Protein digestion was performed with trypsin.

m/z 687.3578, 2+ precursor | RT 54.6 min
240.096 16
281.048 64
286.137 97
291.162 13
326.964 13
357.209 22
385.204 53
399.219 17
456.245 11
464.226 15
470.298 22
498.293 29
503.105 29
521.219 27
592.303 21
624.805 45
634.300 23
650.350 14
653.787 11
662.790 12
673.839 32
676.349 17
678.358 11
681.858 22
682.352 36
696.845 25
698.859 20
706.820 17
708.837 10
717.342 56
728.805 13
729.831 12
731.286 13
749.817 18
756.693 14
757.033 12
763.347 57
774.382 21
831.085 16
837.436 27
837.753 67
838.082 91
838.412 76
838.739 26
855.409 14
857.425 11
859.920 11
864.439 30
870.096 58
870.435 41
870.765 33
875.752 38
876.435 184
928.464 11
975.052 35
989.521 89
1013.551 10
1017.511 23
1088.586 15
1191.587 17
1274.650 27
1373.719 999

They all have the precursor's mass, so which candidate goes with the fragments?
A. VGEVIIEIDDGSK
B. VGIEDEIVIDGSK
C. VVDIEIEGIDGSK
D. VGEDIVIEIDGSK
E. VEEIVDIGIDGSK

Option A: VGEVIIEIDDGSK. Ion types: b and y; matched: 11 for A, 3 for B, 2 for C, 4 for D and 2 for E.

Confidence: 99%
Peak identities: 291.162 [y_3 +GSK] | 521.219 [y_5 +DD] | 634.300 [y_6 +I] | 763.347 [y_7 +E] | 876.435 [y_8 +I] | 989.521 [y_9 +I] | 1088.586 [y_10 +V] | 1274.650 [y_12 +GE] | 286.137 [b_3 +VGE] | 385.204 [b_4 +V] | 498.293 [b_5 +I] | 470.298 [a_5] | 678.358 [p-H2O 2+] | 1373.719 [p]